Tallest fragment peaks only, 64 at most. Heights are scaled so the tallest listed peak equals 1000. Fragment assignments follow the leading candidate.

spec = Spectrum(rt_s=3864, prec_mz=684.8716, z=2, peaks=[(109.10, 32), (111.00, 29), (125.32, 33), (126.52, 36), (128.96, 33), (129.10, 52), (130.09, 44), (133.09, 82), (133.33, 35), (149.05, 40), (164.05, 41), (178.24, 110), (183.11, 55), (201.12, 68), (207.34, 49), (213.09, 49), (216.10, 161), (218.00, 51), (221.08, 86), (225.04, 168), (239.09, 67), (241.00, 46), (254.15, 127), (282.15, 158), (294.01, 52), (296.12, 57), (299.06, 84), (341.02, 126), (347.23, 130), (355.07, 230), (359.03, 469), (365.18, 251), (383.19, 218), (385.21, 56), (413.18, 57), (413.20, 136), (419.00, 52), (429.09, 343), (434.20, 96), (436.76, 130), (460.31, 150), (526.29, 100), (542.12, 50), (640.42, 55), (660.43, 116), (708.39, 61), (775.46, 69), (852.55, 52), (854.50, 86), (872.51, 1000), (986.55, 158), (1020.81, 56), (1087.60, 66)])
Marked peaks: {"347.23": "y3", "460.31": "y4", "660.43": "y6", "775.46": "y7", "872.51": "y8", "436.76": "y8^2+", "986.55": "y9", "1087.60": "y10", "282.15": "b3", "383.19": "b4", "129.10": "y1-H2O", "130.09": "y1-NH3", "854.50": "y8-H2O", "365.18": "b4-H2O", "254.15": "a3", "183.11": "int. VT-H2O", "201.12": "int. VT", "213.09": "int. PD", "216.10": "int. TN", "413.20": "int. PDTV", "526.29": "int. PDTVI"}
Best hit: (-17.03)-QAVTNPDTVISIK 0.99
Elemental formula: C60H101N15O21
Monoisotopic mass: 1367.7296 Da
Error: -0.7 ppm
Bond coverage: 7 of 12
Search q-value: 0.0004
Protein: Chaperone protein DnaK (dnaK, P95829)
Residues: 56-68
Protein's organism: Streptococcus pneumoniae

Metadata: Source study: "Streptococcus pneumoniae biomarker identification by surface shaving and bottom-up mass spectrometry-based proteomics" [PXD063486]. Species of origin: Streptococcus pneumoniae. Sample conditions: strain: CCUG 17113; material: intact cells (surface-shaved peptides); medium: Columbia agar with 5% horse blood; time: 18 h (stationary phase); extract: trypsin surface shaving; method: Orbitrap Fusion Lumos, DDA. The enzyme used for digestion was trypsin.